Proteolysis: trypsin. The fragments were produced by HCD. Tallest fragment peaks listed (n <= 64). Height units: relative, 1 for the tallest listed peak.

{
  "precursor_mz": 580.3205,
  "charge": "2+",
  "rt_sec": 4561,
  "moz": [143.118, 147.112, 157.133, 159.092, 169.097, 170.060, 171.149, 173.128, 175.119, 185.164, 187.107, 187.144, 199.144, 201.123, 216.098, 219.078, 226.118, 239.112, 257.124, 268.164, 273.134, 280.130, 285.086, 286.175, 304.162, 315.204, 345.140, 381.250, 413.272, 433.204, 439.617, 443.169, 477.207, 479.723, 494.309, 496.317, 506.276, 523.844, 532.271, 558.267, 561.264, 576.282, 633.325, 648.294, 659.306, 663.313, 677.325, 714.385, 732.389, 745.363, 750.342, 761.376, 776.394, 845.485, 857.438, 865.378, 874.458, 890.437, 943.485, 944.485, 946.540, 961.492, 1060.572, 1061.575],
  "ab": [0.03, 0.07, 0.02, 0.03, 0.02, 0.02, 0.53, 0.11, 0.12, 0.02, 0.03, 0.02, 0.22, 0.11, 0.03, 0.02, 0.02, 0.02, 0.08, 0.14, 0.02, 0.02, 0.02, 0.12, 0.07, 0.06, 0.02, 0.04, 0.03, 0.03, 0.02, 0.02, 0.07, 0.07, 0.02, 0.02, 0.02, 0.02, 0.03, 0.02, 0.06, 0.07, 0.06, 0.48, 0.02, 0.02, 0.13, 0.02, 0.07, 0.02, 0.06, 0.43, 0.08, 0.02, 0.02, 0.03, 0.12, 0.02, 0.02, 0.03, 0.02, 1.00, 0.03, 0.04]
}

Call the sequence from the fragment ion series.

For precursor m/z 580.3205 and charge 2+: neutral mass 1158.626 Da.

y series, read from the C-terminus, starting from water plus a proton (19.018):
y1 175.119: +156.101 = R
y2 304.162: +129.043 = E
y3 433.204: +129.042 = E
y4 561.264: +128.060 = Q
y5 648.294: +87.030 = S
y6 761.376: +113.082 = L/I
y7 874.458: +113.082 = L/I
y8 961.492: +87.034 = S
y9 1060.572: +99.080 = V
Beyond the last y ion, up to the whole peptide (MH+): 99.06 = V

Reading from the N-terminal end, the b series starts at a proton (1.007):
b2 199.144: +198.137 = perhaps V + V
b3 286.175: +87.031 = S

The spectrum matches VVSLLSQEER, whose calculated mass is 1158.624 Da. The steps do not tell L from I, so the letters chosen there are not shown by the ladders.

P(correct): 99%
Fragment assignments:
* 175.119 = y(1)
* 304.162 = y(2)
* 433.204 = y(3)
* 561.264 = y(4)
* 648.294 = y(5)
* 761.376 = y(6)
* 874.458 = y(7)
* 961.492 = y(8)
* 1060.572 = y(9)
* 199.144 = b(2)
* 286.175 = b(3)
* 857.438 = y(7)-17
* 943.485 = y(8)-18
* 268.164 = b(3)-18
* 381.250 = b(4)-18
* 171.149 = a(2)
* 169.097 = internal VS-18
* 173.128 = internal SL-28
* 187.107 = internal VS
* 201.123 = internal SL
* 216.098 = internal SQ
* 345.140 = internal SQE
* 1061.575 = y(9)+i